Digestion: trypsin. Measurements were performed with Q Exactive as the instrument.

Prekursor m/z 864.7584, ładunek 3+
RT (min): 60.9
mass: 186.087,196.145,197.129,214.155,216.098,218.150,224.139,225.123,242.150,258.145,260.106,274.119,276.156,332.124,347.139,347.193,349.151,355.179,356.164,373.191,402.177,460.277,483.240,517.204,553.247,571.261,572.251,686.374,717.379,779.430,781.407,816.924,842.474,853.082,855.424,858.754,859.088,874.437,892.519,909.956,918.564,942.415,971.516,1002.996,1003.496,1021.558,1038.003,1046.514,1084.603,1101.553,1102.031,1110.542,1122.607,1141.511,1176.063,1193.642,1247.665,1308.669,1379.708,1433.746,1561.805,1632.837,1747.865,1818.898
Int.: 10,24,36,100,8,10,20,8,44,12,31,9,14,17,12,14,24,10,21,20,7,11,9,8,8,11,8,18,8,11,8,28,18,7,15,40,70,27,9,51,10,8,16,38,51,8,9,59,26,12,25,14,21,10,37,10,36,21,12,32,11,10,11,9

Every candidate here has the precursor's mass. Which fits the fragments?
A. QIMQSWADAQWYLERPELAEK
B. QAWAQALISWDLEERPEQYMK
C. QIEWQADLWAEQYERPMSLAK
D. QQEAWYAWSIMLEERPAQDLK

It is A, QIMQSWADAQWYLERPELAEK. The counts of b and y ions that match are 24 for A, 0 for B, 3 for C and 0 for D.

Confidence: near certain, 99%
What each peak is:
276.156	y2
347.193	y3
460.277	y4
686.374	y6
842.474	y7
971.516	y8
1084.603	y9
1247.665	y10
1433.746	y11
717.379	y11 2+
1561.805	y12
781.407	y12 2+
1632.837	y13
816.924	y13 2+
1747.865	y14
874.437	y14 2+
1818.898	y15
909.956	y15 2+
1002.996	y16 2+
1046.514	y17 2+
1110.542	y18 2+
1176.063	y19 2+
242.150	b2
373.191	b3
258.145	y2-H2O
1038.003	y17-NH3 2+
1102.031	y18-NH3 2+
224.139	b2-H2O
225.123	b2-NH3
355.179	b3-H2O
356.164	b3-NH3
483.240	b4-H2O
571.261	b5-NH3
942.415	b8-H2O
1141.511	b10-H2O
214.155	a2
858.754	p-H2O 3+
859.088	p-NH3 3+
216.098	int(QS)
260.106	int(MQ)
274.119	int(SW)
347.139	int(MQS)
402.177	int(QSW)
1003.496	y16 2+ 13C